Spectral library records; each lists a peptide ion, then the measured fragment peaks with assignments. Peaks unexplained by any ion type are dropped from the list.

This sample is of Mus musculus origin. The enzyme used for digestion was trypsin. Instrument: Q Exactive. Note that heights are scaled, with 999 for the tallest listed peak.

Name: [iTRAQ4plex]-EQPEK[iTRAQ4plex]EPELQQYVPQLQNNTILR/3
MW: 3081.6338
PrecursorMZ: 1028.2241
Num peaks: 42
101.071 145 Q immonium
102.055 37 E immonium
136.076 129 Y immonium
145.109 143 whole tag
175.119 183 y1
198.124 67 int(QP-CO)
226.119 290 int(QP)
227.103 101 int(PE)
242.150 36 int(LQ)
246.156 91 a1
257.124 64 int(QQ)
274.151 137 b1
288.203 42 y2
292.129 32 int(QY)
339.203 36 int(PQL)
374.217 61 a2
402.211 263 b2
468.246 71 int(PELQ)
515.276 136 b6^2
563.805 84 b7^2
598.841 36 y10^2
599.346 72 y5-NH3
616.378 34 y5
628.326 410 b8^2
684.867 272 b9^2
730.419 84 y6
740.382 69 b10-NH3^2
748.896 380 b10^2
803.919 38 b11-H2O^2
804.412 112 b11-NH3^2
812.925 403 b11^2
854.441 39 int(PEK[iTRAQ4plex]EPE)
858.477 124 y7
900.500 124 b5
971.563 157 y8
1099.614 87 y9
1179.644 80 y10-NH3
1196.675 999 y10
1255.639 40 b8
1295.739 66 y11
1296.745 79 y11 isotope
1458.796 65 y12
Chance of being right: 0.99

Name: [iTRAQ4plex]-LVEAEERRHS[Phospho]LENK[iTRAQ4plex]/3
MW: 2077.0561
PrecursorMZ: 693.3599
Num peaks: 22
110.072 141 H immonium
112.087 62 R-NH3 immonium
145.109 510 whole tag
230.198 136 a1
258.192 217 b1
291.214 240 y1
357.262 59 b2
388.233 39 y2-NH3
405.258 245 y2
486.304 160 b3
505.283 100 y7-H3PO4^2
534.301 54 y3
557.341 42 b4
564.319 157 b8^2
583.337 110 y8-H3PO4^2
647.383 43 y4
647.857 114 y9-H3PO4^2
660.701 999 precursor-H3PO4^3
686.383 58 b5
716.404 200 y5-H3PO4
812.417 123 y12-H3PO4^2
861.954 50 y13-H3PO4^2
Chance of being right: 0.99